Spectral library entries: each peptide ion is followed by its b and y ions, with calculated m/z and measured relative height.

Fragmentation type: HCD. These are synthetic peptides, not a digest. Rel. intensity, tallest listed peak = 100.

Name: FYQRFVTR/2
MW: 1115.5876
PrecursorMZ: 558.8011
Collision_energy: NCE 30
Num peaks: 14
175.119 100 y1
276.167 13 y2
311.139 24 b2
339.706 5 y5++
375.235 11 y3
403.735 13 y6++
439.198 6 b3
471.745 5 b7++
485.267 14 y7++
522.303 41 y4
595.299 17 b4
742.367 11 b5
841.436 30 b6
942.483 42 b7

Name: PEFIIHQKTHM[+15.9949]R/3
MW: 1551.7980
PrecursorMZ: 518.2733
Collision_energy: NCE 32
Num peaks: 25
175.119 11 y1
227.103 75 b2
322.154 4 y2
344.682 4 y5++
369.203 5 b6++
374.171 28 b3
408.711 7 y6++
433.232 6 b7++
459.213 8 y3
477.240 47 y7++
487.255 18 b4
497.279 52 b8++
533.782 34 y8++
547.803 2 b9++
560.261 25 y4
590.324 21 y9++
600.339 8 b5
663.859 100 y10++
688.356 33 y5
728.380 67 y11++
737.398 9 b6
816.414 24 y6
865.457 2 b7
953.473 15 y7
1066.557 4 y8

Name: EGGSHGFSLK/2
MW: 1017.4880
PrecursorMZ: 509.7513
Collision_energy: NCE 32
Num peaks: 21
147.113 100 y1
187.071 8 b2
244.093 3 b3
260.197 21 y2
331.125 2 b4
344.692 35 y6++
347.229 24 y3
388.208 17 y7++
416.719 30 y8++
445.230 71 y9++
468.184 13 b5
494.297 13 y4
525.205 8 b6
551.319 79 y5
672.274 13 b7
688.378 33 y6
759.306 22 b8
775.410 9 y7
832.431 15 y8
872.390 18 b9
889.453 13 y9